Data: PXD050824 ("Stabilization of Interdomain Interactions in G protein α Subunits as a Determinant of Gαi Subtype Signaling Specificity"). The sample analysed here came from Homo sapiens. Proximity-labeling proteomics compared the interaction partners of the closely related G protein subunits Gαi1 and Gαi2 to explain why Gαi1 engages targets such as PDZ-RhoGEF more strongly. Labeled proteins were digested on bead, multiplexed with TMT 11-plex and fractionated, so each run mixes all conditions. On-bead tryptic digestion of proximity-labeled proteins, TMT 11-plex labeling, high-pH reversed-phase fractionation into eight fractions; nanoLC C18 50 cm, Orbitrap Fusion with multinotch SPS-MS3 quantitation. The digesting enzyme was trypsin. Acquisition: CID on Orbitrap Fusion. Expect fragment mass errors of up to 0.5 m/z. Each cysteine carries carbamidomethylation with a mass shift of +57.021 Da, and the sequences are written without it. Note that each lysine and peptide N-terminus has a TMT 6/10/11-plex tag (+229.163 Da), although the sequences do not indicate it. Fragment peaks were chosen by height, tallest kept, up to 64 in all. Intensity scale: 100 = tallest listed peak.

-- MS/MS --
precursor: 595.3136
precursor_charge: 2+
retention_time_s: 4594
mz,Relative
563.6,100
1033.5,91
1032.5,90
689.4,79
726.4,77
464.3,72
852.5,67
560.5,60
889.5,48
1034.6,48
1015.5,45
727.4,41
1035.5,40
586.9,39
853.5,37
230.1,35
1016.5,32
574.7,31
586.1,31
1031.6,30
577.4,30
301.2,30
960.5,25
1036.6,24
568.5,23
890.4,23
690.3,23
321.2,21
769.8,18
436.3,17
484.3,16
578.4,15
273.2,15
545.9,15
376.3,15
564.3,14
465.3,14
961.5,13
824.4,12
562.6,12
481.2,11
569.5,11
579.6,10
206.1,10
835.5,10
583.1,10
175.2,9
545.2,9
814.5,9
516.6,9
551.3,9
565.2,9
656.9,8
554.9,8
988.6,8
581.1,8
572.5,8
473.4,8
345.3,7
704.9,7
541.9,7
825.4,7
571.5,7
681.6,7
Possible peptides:
#1 AYPQYYR, 95%
Chemical formula: C54[13C]4H81N12[15N]O14
Precursor error: -0.3 ppm
Matched intensity: 42%
Organism: Homo sapiens
Observed mass: 1188.613 Da
Fragment matches:
- b4, 689.4
- y5, 726.4
- b2, 464.3
- b5, 852.5
- y6, 889.5
- b6, 1015.5
- y5 isotope, 727.4
- b5 isotope, 853.5
- b6 isotope, 1016.5
- precursor-H2O^2, 586.1
- b1, 301.2
- y6 isotope, 890.4
- b4 isotope, 690.3
- y2-NH3, 321.2
- a2, 436.3
- a1, 273.2
- b2 isotope, 465.3
- a5, 824.4
- b5-NH3, 835.5
- y1, 175.2